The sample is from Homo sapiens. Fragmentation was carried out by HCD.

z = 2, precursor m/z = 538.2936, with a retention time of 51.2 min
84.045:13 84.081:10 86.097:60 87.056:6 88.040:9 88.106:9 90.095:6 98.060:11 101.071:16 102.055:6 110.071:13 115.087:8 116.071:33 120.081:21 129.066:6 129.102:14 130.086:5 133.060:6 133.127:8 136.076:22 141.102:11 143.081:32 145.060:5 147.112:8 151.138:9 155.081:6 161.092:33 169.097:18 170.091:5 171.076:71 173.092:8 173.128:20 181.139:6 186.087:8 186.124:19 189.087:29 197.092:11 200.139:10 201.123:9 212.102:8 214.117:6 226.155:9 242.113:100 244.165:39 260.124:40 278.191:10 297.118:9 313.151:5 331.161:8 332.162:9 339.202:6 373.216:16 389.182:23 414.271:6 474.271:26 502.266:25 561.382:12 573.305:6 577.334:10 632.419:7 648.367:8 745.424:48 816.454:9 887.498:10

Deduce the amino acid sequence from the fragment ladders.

A neutral mass of 1074.573 Da follows from the precursor at m/z 538.2936 with charge 2+.

The y series goes from the C-terminus, and its starting value is water plus a proton (19.018):
y1 147.112: +128.094 = K
y2 244.165: +97.053 = P
y4 414.271: +170.106 = a gap consistent with A + V, or G + L/I
y5 577.334: +163.063 = Y
y6 648.367: +71.033 = A
y7 745.424: +97.057 = P
y8 816.454: +71.030 = A
y9 887.498: +71.044 = A
From the end of the y ladder to the whole peptide (MH+): 188.08 = a gap consistent with G + M, or S + T

The b ions, taken from the N-terminus, build up from a proton (1.007):
b2 189.087: +188.080 = a gap consistent with G + M, or S + T
b3 260.124: +71.037 = A
b4 331.161: +71.037 = A

These singly charged ions give only part of the sequence: {188.080}AAPAY{170.106}PK.

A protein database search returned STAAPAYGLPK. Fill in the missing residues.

188.080: ST, 188.080 by calculation
170.106: GL, 170.106 by calculation
Its calculated mass is 1074.571 Da, and the precursor gives 1074.573.

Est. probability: 99%
Annotation:
mz,ion
147.11,y1
244.17,y2
414.27,y4
577.33,y5
648.37,y6
745.42,y7
373.22,y7++
816.45,y8
887.50,y9
189.09,b2
260.12,b3
331.16,b4
129.10,y1-H2O
130.09,y1-NH3
226.16,y2-H2O
171.08,b2-H2O
242.11,b3-H2O
313.15,b4-H2O
161.09,a2
115.09,int AA-CO
141.10,int AP-CO
143.08,int AA
155.08,int TA-H2O
169.10,int AP
173.09,int TA
332.16,int PAY
389.18,int PAYG
502.27,int PAYGL
84.08,Imm-K-NH3
86.10,Imm-L/I
136.08,Imm-Y